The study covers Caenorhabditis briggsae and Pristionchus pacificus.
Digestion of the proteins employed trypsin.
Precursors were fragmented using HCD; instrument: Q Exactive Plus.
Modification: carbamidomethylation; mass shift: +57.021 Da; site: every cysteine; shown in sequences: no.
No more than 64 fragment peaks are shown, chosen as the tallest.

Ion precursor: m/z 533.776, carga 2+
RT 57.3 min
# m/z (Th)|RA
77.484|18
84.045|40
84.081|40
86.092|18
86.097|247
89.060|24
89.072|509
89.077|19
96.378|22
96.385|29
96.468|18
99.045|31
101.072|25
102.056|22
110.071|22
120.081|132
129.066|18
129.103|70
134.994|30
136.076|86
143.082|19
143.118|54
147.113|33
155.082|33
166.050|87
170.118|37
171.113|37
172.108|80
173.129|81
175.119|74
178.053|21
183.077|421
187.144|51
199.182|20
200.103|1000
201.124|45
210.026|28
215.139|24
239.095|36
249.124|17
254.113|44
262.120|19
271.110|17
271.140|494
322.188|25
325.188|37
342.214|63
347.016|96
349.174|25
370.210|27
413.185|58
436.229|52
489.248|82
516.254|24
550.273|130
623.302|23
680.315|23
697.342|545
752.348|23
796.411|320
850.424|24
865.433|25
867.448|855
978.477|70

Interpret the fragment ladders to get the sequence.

The precursor, m/z 533.776 with charge state 2+, has neutral mass 1065.537 Da.

y ions read from the C-terminal end; the starting point is water plus a proton (19.018):
y1 175.119: +156.101 = R
y2 322.188: +147.069 = F
y3 436.229: +114.041 = N
y4 550.273: +114.044 = N
y5 697.342: +147.069 = F
y6 796.411: +99.069 = V
y7 867.448: +71.037 = A
From the last y ion to the whole peptide (MH+): 199.10 = a gap consistent with A + Q

With a proton (1.007) as the starting point, the b ladder from the N-terminus reads:
b2 200.103: +199.096 = a gap consistent with A + Q
b3 271.140: +71.037 = A
b4 370.210: +99.070 = V

These steps get as far as [gap 199.096]AVFNNFR, leaving the gaps open.

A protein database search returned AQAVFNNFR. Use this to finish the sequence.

199.096: AQ, 199.096 by calculation
Whole peptide: calculated 1065.536 Da, measured 1065.537.

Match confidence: confident
Matched peaks:
| m/z | ion |
|---|---|
| 175.119 | y1 +R |
| 322.188 | y2 +F |
| 436.229 | y3 +N |
| 550.273 | y4 +N |
| 697.342 | y5 +F |
| 349.174 | y5++ |
| 796.411 | y6 +V |
| 867.448 | y7 +A |
| 200.103 | b2 +AQ |
| 271.140 | b3 +A |
| 370.210 | b4 +V |
| 680.315 | y5-NH3 |
| 850.424 | y7-NH3 |
| 978.477 | y8-NH3 |
| 183.077 | b2-NH3 |
| 254.113 | b3-NH3 |
| 172.108 | a2 |
| 342.214 | a4 |
| 143.118 | AV-CO internal |
| 171.113 | AV internal |
| 262.120 | FN internal |
| 84.045 | immonium Q-NH3 |
| 101.072 | immonium Q |
| 120.081 | immonium F |